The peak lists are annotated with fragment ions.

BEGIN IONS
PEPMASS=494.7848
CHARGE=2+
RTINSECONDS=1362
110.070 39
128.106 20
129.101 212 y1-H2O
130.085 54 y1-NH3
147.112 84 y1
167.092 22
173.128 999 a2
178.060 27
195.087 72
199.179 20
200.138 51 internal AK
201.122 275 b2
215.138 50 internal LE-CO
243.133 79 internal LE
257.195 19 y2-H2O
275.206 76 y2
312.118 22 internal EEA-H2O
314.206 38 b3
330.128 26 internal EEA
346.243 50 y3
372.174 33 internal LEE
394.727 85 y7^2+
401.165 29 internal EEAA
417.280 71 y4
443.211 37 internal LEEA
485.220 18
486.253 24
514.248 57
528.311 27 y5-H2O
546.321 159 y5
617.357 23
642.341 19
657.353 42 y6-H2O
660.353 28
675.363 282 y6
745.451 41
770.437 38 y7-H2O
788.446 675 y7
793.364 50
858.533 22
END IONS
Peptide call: SILEEAAKK
Est. probability: 0.99
Molecular formula: C43H77N11O15
Calculated mass: 987.5601 Da
Mass error: -5.1 ppm
Bond coverage: 7 of 8
Measured neutral mass: 987.555 Da
Order not fixed by the main ion series: S1-I2

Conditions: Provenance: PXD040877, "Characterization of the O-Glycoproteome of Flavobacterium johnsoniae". The origin of the sample is Flavobacterium johnsoniae UW101. Sample conditions: strain: UW101; material: soluble fraction; extract: SDS-PAGE gel bands, trypsin digest. Digested with trypsin. The instrument used was Orbitrap Fusion Lumos.